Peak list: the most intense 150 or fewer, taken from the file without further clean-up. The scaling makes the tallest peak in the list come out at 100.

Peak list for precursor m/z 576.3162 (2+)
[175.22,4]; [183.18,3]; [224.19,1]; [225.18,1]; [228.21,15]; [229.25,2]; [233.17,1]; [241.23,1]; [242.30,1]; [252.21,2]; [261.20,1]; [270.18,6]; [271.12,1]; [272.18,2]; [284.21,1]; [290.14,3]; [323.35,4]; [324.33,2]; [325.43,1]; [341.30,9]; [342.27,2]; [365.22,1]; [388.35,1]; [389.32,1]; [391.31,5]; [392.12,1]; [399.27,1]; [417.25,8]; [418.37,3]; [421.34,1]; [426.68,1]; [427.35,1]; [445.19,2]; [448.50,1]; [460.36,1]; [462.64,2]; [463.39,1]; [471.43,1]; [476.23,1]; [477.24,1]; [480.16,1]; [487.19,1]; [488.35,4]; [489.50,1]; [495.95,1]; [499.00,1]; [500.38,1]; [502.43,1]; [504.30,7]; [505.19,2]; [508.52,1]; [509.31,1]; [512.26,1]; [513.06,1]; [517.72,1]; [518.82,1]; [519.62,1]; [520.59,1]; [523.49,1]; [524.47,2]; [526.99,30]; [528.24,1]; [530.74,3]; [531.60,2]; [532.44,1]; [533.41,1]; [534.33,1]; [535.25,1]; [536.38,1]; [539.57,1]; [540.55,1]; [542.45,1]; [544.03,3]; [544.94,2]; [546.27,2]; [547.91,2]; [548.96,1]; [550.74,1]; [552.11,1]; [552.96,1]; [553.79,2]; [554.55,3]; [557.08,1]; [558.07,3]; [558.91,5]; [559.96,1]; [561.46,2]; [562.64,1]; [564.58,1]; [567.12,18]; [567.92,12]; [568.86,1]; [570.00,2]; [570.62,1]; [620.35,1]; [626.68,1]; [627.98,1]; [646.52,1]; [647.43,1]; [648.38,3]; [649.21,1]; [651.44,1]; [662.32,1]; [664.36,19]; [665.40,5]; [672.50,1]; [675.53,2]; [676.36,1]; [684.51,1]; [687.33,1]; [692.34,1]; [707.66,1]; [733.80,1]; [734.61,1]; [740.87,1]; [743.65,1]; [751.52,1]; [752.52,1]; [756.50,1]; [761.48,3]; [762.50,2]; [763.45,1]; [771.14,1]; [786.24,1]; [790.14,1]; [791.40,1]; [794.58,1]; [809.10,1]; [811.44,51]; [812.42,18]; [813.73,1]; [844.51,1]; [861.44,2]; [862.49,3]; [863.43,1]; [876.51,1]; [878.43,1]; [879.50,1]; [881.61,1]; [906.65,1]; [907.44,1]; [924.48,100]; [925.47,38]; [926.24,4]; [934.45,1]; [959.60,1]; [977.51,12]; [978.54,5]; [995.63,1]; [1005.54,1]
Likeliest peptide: VKLFC(+57.02)LTDR
Match confidence: 0.99
PTMs: carbamidomethylation on C5
Calculated monoisotopic mass: 1150.6169 Da
Precursor mass error: +0.9 ppm
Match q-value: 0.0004
Annotated peaks: y1 = 175.22; b2 = 228.21; y2 = 290.14; b3-18 = 323.35; b3 = 341.30; y3 = 391.31; y3 13C = 392.12; b4 = 488.35; b4 13C = 489.50; y4 = 504.30; y4 13C = 505.19; y8(2+) = 526.99; prec-18(2+) = 567.12; b5 = 648.38; b5 13C = 649.21; y5 = 664.36; y5 13C = 665.40; b6 = 761.48; b6 13C = 762.50; y6 = 811.44; y6 13C = 812.42; b7 = 862.49; b7 13C = 863.43; y7 = 924.48; y7 13C = 925.47; b8 = 977.51; b8 13C = 978.54

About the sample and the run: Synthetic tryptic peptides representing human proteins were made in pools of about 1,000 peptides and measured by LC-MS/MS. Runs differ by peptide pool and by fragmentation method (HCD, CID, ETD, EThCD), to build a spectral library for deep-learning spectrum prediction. The sample: run type: standard; material: synthetic tryptic peptide pool. Note that the data were acquired on Orbitrap Fusion ETD with CID fragmentation. Fragment m/z values are accurate only to about 0.5. Sample: chemically synthesised peptides.